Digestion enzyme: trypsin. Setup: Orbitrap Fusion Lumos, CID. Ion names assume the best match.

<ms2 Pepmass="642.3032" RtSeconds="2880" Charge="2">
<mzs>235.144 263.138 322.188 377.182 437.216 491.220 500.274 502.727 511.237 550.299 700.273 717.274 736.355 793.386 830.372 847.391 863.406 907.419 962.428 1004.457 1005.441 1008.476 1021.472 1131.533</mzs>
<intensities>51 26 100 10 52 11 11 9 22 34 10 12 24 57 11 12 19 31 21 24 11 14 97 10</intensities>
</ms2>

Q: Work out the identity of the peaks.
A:
322.188 y2
437.216 y3
550.299 y4
736.355 y6
793.386 y7
907.419 y8
1021.472 y9
511.237 y9++
263.138 b2
377.182 b3
491.220 b4
847.391 b8
962.428 b9
1004.457 y9-NH3
502.727 y9-NH3++
717.274 b7-NH3
830.372 b8-NH3
235.144 a2

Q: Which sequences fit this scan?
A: YVNNGDALDFR, near certain, 99%

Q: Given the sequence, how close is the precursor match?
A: We calculate m/z 642.3044, so the error is -1.8 ppm.

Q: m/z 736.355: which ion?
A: m/z 736.355, ion y6, the last 6 residues (DALDFR), charge 1+.

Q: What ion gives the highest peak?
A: The m/z 322.188 peak is y2, meaning the last 2 residues (FR), charge 1+.